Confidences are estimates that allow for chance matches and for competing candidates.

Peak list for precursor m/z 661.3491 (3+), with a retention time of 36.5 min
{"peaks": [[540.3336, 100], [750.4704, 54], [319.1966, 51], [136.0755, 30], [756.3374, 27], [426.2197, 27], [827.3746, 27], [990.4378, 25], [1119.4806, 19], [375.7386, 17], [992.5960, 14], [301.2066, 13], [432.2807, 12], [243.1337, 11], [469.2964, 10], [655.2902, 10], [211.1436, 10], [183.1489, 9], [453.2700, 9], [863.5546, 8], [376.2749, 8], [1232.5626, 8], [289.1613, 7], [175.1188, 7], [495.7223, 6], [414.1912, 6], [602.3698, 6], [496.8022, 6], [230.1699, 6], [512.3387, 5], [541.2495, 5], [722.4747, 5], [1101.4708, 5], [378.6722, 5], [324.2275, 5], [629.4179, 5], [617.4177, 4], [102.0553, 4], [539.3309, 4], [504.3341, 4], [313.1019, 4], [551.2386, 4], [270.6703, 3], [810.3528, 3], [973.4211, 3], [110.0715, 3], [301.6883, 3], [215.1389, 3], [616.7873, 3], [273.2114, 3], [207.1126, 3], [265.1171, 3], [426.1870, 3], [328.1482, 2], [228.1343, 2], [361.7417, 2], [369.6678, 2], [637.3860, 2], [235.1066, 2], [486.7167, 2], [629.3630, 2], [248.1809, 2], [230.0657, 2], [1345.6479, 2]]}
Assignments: y1 at 175.12, y2 at 289.16, y3 at 426.22, y4 at 541.25, y5 at 655.29, y5++ at 328.15, y6 at 756.34, y6++ at 378.67, y7 at 827.37, y7++ at 414.19, y8 at 990.44, y8++ at 495.72, y9 at 1119.48, y10 at 1232.56, y10++ at 616.79, y11 at 1345.65, b1 at 301.21, b3 at 469.30, b4 at 540.33, b5 at 637.39, b6 at 750.47, b7 at 863.55, b8 at 992.60, y6-H2O++ at 369.67, y7-NH3 at 810.35, y8-H2O++ at 486.72, y9-H2O at 1101.47, y9-H2O++ at 551.24, a1 at 273.21, a4 at 512.34, a6 at 722.47, int(PL-CO) at 183.15, int(YA-CO) at 207.11, int(PL) at 211.14, int(LE-CO) at 215.14, int(YA) at 235.11, int(LE) at 243.13, int(PLL) at 324.23, int(PLLE) at 453.27, immonium E at 102.06, immonium H at 110.07, immonium Y at 136.08, whole tag at 230.17
Best match: [TMT6plex]-APAAPLLEYATNDHNR
Posterior probability: 0.99
PTMs: a TMT 6/10/11-plex tag on the N-terminus
Monoisotopic mass: 1981.0220 Da
Mass error: +1.7 ppm
Stretches of unproven order: P2-A3

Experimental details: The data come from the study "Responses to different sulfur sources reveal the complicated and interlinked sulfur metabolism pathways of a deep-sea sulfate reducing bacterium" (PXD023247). This one is from Oceanidesulfovibrio marinus. Sample details: run type: fraction series; strain: CS1; material: cells. Proteolysis: trypsin. Fragmentation was carried out by HCD, with Q Exactive Plus as the instrument.